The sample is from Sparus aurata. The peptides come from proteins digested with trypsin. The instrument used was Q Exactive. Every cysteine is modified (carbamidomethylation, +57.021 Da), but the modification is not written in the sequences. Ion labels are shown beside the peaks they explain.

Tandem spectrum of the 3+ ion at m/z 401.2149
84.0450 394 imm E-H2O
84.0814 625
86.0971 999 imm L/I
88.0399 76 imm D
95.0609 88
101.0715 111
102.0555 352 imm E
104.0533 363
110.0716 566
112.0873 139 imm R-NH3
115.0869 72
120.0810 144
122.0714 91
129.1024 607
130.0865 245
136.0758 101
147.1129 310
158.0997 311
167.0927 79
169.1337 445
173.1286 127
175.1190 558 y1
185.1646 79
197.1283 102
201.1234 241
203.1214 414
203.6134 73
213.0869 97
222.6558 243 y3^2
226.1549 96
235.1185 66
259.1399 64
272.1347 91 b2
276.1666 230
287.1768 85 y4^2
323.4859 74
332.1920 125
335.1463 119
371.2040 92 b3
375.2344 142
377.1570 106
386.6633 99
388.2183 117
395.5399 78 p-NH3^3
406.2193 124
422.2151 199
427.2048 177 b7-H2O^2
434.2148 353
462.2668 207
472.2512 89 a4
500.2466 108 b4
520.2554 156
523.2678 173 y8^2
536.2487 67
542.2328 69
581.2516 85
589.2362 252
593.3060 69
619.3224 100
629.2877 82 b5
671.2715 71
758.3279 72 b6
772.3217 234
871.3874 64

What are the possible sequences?
RDVEEELRR (confidence 99%)
Looks chimeric with: MVPVTEDHDR/3 at m/z 400.19, with 542.2328 y4; 671.2715 y5; 772.3217 y6; 871.3874 y7